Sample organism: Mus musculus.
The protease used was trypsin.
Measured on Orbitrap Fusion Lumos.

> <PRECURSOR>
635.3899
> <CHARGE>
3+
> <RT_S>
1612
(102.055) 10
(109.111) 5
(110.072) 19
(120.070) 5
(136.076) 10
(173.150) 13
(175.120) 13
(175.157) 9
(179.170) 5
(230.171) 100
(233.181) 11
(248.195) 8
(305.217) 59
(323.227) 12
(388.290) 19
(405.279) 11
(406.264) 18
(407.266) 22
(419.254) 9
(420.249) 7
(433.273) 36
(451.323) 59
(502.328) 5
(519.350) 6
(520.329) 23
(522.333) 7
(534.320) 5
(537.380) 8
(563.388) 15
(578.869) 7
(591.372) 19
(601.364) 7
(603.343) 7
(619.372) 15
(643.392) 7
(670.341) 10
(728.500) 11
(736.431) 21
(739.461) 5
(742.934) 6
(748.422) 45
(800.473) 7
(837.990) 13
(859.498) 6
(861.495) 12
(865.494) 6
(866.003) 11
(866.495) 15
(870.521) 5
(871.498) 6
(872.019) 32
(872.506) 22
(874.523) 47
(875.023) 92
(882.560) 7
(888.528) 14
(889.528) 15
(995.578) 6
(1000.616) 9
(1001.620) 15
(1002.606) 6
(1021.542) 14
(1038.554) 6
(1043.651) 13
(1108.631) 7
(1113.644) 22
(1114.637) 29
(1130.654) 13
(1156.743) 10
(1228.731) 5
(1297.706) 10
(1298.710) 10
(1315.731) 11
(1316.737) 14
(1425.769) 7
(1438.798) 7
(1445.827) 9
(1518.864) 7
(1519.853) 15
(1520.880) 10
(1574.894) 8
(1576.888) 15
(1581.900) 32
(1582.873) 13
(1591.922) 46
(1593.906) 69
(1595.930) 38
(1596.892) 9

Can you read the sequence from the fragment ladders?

A precursor at m/z 635.3899 with charge 3+ means a neutral mass of 1903.148 Da.

Start at 19.018 (water plus a proton) and follow the y series from the C-terminus:
y1 451.323: +432.305 = K(+304.21)
y3 1043.651: +592.328 = a gap (could be C(+57.02) + K(+304.21), in either order)
y4 1156.743: +113.092 = L/I
Between the last y ion and the whole peptide (MH+): 747.41 = residues not identified by this step

b ladder (N-terminus first), start = proton (1.007):
b1 433.273: +432.266 = Q with the terminal +304.21
b? 619.372: +186.099 = a gap (could be W, or S + V, in either order)
b? 748.422: +129.050 = E
b? 861.495: +113.073 = L/I
b? 1021.542: +160.047 = C(+57.02)
Between the last b ion and the whole peptide (MH+ - H2O): 864.60 = tentatively K(+304.21) + K(+304.21)

Across the two ladders, b 1021.542 to the complement of y 451.323: 432.30 = K(+304.21)

Combined: (+304.21)-Q[186.099 Da]ELC(+57.02)K(+304.21)K(+304.21). These steps give only the mass of each gap. I and L are not distinguished.

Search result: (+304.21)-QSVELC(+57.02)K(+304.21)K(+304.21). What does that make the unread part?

SV accounts for the 186.099 gap (calc. 186.100).
Its calculated mass is 1903.138 Da, and the precursor gives 1903.148.

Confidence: 99%
Peaks accounted for: Imm-E (102.055); intact tag (305.217); a1 (405.279); b1 (433.273); y1 (451.323); y3 2+ (522.333); y4 2+ (578.869); a3 (591.372); b3-H2O (601.364); b3 (619.372); y5 2+ (643.392); y7 2+ (736.431); b4 (748.422); b5 (861.495); b6 (1021.542); y3 (1043.651); y4 (1156.743)